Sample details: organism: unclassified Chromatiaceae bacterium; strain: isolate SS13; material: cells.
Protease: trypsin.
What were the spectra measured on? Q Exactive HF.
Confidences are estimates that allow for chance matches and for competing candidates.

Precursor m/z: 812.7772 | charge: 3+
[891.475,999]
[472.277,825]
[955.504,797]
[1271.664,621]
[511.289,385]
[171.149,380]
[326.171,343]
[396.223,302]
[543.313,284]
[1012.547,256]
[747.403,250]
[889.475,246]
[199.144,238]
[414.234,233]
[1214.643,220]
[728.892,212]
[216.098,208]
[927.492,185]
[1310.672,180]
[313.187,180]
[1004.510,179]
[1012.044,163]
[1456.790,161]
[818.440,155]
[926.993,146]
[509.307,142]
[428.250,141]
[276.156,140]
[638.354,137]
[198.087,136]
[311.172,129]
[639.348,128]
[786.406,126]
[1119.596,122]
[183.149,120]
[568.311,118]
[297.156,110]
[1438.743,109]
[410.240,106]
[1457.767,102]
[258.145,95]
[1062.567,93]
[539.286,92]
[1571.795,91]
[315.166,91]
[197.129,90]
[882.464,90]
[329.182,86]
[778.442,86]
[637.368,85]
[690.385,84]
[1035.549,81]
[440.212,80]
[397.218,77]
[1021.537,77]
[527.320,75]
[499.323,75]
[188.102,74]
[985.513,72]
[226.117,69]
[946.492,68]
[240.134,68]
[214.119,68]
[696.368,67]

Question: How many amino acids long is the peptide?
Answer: The peptide is 25 residues long.

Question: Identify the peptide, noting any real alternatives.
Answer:
1. VVNTLGAPIDGKGPIDAAGFAPVEK | 0.99

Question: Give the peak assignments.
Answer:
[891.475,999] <y18 2+>
[472.277,825] <y4>
[955.504,797] <y20 2+>
[1271.664,621] <y13>
[511.289,385] <PIDGK internal>
[171.149,380] <a2>
[326.171,343] <PID internal>
[396.223,302] <b4-H2O>
[543.313,284] <y5>
[1012.547,256] <y21 2+ 13C>
[747.403,250] <y7>
[889.475,246] <y9>
[199.144,238] <b2>
[414.234,233] <b4>
[1214.643,220] <y12>
[728.892,212] <y15 2+>
[216.098,208] <NT internal>
[927.492,185] <y19 2+ 13C>
[1310.672,180] <none>
[313.187,180] <b3>
[1004.510,179] <y10>
[1012.044,163] <y21 2+>
[1456.790,161] <y15>
[818.440,155] <y8>
[926.993,146] <y19 2+>
[509.307,142] <b5-H2O>
[428.250,141] <VNTL internal>
[276.156,140] <y2>
[638.354,137] <b7-NH3>
[198.087,136] <NT-H2O internal>
[311.172,129] <NTL-H2O internal>
[639.348,128] <none>
[786.406,126] <y16 2+>
[1119.596,122] <y23 2+>
[183.149,120] <none>
[568.311,118] <PIDGKG internal>
[297.156,110] <VNT-H2O internal>
[1438.743,109] <none>
[410.240,106] <none>
[1457.767,102] <none>
[258.145,95] <y2-H2O>
[1062.567,93] <y22 2+>
[539.286,92] <none>
[1571.795,91] <y16>
[315.166,91] <VNT internal>
[197.129,90] <PV internal>
[882.464,90] <y18-H2O 2+>
[329.182,86] <NTL internal>
[778.442,86] <none>
[637.368,85] <b7-H2O>
[690.385,84] <y6>
[1035.549,81] <none>
[440.212,80] <none>
[397.218,77] <none>
[1021.537,77] <none>
[527.320,75] <b5>
[499.323,75] <a5>
[188.102,74] <NT-CO internal>
[985.513,72] <none>
[226.117,69] <GAP internal>
[946.492,68] <y20-H2O 2+>
[240.134,68] <none>
[214.119,68] <VN internal>
[696.368,67] <none>

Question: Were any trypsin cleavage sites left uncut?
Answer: It contains 1, located after K12.